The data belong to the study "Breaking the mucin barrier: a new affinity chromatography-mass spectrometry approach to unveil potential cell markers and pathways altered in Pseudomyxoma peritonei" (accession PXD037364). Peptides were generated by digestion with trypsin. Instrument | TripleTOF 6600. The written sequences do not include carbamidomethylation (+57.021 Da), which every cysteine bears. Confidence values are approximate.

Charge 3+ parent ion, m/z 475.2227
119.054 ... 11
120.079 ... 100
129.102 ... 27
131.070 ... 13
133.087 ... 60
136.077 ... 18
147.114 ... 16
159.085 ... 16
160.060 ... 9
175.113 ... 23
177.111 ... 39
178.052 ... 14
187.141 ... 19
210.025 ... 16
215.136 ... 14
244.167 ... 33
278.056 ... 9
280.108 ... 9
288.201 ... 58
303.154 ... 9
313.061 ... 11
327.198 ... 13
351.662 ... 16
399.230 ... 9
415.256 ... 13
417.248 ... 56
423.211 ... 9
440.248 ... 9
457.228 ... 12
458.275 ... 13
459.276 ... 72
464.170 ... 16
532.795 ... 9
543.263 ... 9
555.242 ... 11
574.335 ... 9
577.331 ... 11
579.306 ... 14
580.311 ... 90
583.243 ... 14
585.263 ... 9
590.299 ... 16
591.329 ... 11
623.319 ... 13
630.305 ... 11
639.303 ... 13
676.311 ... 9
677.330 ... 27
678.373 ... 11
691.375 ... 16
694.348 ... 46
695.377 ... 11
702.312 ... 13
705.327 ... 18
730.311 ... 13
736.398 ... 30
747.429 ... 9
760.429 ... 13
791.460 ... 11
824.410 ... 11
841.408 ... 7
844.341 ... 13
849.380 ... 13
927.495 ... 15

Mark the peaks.
y2 +IR (288.201), y3 +E (417.248), y4 +Y (580.311), y5 +N (694.348), y6 +F (841.408), b3 +FKM[Oxidation] (423.211), b4 +C (583.243), b5 +F (730.311), b6 +N (844.341), y3-H2O (399.230), y5-NH3 (677.330), y6-NH3 (824.410), a4 (555.242), a5 (702.312), imm. F (120.079), imm. Y (136.077)

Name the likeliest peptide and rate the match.
  FKM[Oxidation]CFNYEIR [confident, 99%]

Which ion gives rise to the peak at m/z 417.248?
m/z 417.248, ion y3, the last 3 residues (EIR), charge 1+.

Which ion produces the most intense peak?
The ion imm. F gives the peak at m/z 120.079; it corresponds to the immonium ion of phenylalanine.

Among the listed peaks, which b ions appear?
b3, b4, b5 and b6.